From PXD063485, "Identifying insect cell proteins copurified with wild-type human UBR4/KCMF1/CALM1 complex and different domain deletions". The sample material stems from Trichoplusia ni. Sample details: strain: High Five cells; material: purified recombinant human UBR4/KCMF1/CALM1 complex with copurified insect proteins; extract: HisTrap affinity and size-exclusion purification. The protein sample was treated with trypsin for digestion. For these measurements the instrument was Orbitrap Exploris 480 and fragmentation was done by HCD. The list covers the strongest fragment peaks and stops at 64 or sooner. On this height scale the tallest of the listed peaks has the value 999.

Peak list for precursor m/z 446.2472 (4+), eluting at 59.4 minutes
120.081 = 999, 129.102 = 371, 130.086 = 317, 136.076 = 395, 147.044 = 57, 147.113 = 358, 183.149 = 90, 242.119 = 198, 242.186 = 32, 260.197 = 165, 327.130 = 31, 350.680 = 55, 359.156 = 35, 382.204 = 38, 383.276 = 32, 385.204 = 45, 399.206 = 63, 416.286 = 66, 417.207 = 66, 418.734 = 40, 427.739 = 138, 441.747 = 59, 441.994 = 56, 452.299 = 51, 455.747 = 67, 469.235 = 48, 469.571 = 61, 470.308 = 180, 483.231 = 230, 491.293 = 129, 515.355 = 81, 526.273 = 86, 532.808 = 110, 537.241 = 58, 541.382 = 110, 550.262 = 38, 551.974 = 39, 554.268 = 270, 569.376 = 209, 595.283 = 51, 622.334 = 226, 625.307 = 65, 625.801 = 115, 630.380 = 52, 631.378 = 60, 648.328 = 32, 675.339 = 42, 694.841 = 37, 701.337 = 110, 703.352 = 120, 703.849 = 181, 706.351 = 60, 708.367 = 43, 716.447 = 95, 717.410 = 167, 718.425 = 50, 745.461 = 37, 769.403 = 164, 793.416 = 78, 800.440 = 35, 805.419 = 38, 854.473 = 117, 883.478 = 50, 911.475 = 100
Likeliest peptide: QSQRAFPLHSDVGVLK
Certainty: very high
PTMs: none
Precursor mass error: +0.7 ppm
Share of listed intensity explained: 64%
Bond coverage: 9 of 15
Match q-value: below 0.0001
Source protein: Coatomer subunit delta (LOC113505136, A0A7E5WRU4)
Protein positions: 342-357
Taxon: Trichoplusia ni
Assigned peaks:
120.081,immonium F
129.102,y1-H2O
130.086,y1-NH3
147.113,y1
242.119,b4-NH3++
242.186,y2-H2O
260.197,y2
327.130,b3-NH3
350.680,b6-H2O++
359.156,internal-SDVG
399.206,b7-H2O++
416.286,y4
418.734,y8-H2O++
427.739,y8++
441.747,p-H2O++++
441.994,p-NH3++++
455.747,b8-H2O++
483.231,b4-NH3
515.355,y5
532.808,y10++
550.262,internal-PLHSD
551.974,y15+++
554.268,b5-NH3
625.307,b11-H2O++
625.801,b11-NH3++
630.380,y6
675.339,b12-NH3++
701.337,b6-NH3
703.352,b13-H2O++
703.849,b13-NH3++
717.410,y7
854.473,y8
911.475,b8-NH3